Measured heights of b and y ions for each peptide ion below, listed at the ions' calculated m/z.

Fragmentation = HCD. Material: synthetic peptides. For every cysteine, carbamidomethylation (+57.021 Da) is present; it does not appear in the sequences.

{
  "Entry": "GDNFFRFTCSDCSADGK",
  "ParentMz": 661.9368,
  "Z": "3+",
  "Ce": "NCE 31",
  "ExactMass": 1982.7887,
  "mz_values": [147.113, 173.056, 204.134, 287.099, 319.161, 376.648, 390.198, 477.230, 493.230, 500.179, 573.245, 581.235, 637.261, 702.288, 737.337, 752.288, 754.290, 775.822, 839.320, 849.356, 884.405, 906.377, 985.453, 999.351, 1100.398, 1145.483, 1247.467, 1347.542],
  "intensity_values": [13, 21, 67, 25, 30, 2, 18, 34, 1, 7, 2, 1, 46, 30, 12, 30, 1, 100, 57, 48, 7, 27, 8, 24, 4, 2, 3, 9],
  "annotation": ["y1", "b2", "y2", "b3", "y3", "y7^2", "y4", "y5", "b8^2", "y9^2", "b9^2", "b5", "y6", "y12^2", "b6", "y7", "b12^2", "y13^2", "y8", "y14^2", "b7", "y15^2", "b8", "y9", "y10", "b9", "y11", "b11"]
}

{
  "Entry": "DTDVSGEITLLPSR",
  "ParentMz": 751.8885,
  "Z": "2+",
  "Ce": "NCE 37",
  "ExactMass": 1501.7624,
  "mz_values": [175.119, 217.082, 262.151, 332.109, 359.204, 431.177, 472.288, 518.209, 575.231, 585.372, 686.420, 704.273, 799.504, 817.357, 918.405, 928.546, 985.568, 1072.600, 1171.668, 1286.695],
  "intensity_values": [23, 27, 4, 85, 100, 9, 41, 5, 2, 19, 44, 4, 38, 1, 1, 10, 45, 96, 9, 4],
  "annotation": ["y1", "b2", "y2", "b3", "y3", "b4", "y4", "b5", "b6", "y5", "y6", "b7", "y7", "b8", "b9", "y8", "y9", "y10", "y11", "y12"]
}

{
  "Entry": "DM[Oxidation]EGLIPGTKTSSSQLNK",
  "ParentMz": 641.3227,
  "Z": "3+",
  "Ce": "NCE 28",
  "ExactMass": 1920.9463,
  "mz_values": [147.113, 261.156, 263.070, 374.240, 392.112, 432.725, 449.134, 496.772, 502.298, 547.296, 562.218, 575.807, 589.330, 624.333, 675.302, 676.362, 680.875, 737.417, 763.394, 765.928, 774.864, 830.449, 864.442, 992.537, 1093.585, 1150.606, 1247.659],
  "intensity_values": [3, 6, 25, 2, 7, 1, 7, 2, 1, 1, 8, 3, 1, 100, 3, 2, 22, 4, 5, 32, 1, 34, 8, 2, 1, 2, 13],
  "annotation": ["y1", "y2", "b2", "y3", "b3", "y8^2", "b4", "y9^2", "y4", "y10^2", "b5", "y11^2", "y5", "y12^2", "b6", "y6", "y13^2", "y14^2", "y7", "y15^2", "b15^2", "y16^2", "y8", "y9", "y10", "y11", "y12"]
}